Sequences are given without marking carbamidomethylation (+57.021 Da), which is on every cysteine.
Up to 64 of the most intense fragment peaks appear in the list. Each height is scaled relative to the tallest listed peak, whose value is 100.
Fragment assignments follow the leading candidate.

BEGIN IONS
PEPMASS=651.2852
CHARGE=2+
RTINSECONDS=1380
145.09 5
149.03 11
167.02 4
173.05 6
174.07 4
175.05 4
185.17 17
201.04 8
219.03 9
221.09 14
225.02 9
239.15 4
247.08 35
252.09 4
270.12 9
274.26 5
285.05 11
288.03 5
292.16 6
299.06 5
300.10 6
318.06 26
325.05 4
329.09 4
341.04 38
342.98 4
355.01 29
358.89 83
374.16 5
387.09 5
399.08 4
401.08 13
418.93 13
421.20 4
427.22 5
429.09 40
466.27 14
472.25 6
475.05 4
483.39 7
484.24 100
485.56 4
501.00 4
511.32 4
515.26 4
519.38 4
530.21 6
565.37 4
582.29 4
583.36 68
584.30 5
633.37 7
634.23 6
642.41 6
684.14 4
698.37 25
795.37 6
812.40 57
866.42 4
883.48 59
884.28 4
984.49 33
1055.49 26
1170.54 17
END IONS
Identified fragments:
y1 185.17
y3 387.09
y4 484.24
y5 583.36
y6 698.37
y7 812.40
y8 883.48
y9 984.49
y10 1055.49
y11 1170.54
b2 247.08
b3 318.06
y4-H2O 466.27
y5-H2O 565.37
y7-NH3 795.37
y8-NH3 866.42
b4-H2O 401.08
b5-H2O 472.25
a2 219.03
precursor-H2O 2+ 642.41
y5 13C 584.30
y8 13C 884.28
First choice: MDATANDVPSDR(+10) [almost certain]
Mods: a heavy SILAC label on R12
Matched intensity: 57%
Source protein: Protein disulfide-isomerase A4 (PDIA4, P13667)
Organism: Homo sapiens
Residues the ladder does not order: S10-D11

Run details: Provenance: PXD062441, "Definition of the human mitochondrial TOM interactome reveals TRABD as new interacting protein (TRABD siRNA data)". Sample organism: Homo sapiens. Conditions of this sample: strain: HEK293 Flp-In T-REx; material: whole cell lysate; medium: SILAC DMEM high glucose with 10% dialyzed FBS; time: 72 h after siRNA transfection; silac mix: TRABD siRNA versus non-targeting siRNA. The enzyme used for digestion was trypsin. Acquisition details: instrument Orbitrap Ascend, fragmentation HCD. Expect fragment mass errors of up to 0.5 m/z.